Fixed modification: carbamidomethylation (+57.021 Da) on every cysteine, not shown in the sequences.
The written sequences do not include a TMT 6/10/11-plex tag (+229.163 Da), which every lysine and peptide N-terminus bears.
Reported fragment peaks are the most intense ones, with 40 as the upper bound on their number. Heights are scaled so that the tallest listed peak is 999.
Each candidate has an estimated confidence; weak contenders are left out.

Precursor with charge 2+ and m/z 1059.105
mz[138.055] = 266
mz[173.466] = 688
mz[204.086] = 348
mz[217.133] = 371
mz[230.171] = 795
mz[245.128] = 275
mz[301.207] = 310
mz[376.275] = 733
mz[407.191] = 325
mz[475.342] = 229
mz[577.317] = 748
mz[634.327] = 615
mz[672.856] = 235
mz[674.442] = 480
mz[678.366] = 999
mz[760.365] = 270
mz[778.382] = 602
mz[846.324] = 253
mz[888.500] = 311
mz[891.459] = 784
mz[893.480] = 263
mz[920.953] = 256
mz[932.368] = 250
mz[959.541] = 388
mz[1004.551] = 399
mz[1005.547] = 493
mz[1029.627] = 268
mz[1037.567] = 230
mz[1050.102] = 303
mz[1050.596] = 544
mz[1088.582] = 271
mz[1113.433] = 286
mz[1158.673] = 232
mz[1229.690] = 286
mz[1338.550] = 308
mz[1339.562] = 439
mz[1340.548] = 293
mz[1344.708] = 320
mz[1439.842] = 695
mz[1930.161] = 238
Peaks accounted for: 376.275 is y1, 475.342 is y2, 674.442 is y4, 1029.627 is y8, 1158.673 is y9, 1229.690 is y10, 1439.842 is y12, 301.207 is b1, 577.317 is b3, 678.366 is b4, 888.500 is b6, 959.541 is b7, 1088.582 is b8, 1344.708 is b11, 1050.102 is parent-H2O²⁺, 1050.596 is parent-NH3²⁺, 230.171 is intact tag
ID: AFETPLAEANAVAQVK (firm)
Mods: only the fixed ones
Share of listed intensity explained: 48%
Source protein: 60S ribosomal protein L13 (CHLRE_14g630100v5, A8IUV7)
Location: 135-150
Organism: Chlamydomonas reinhardtii
Residues whose order the peaks leave open: F2-E3, P5-L6, A9-A11, A13-Q14

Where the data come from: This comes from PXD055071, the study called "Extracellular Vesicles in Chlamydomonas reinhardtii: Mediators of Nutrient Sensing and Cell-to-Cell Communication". Organism: Chlamydomonas reinhardtii. Experimental condition: material: extracellular vesicles from culture medium. The protease here was trypsin. MS instrument: Orbitrap Fusion | fragmentation: HCD.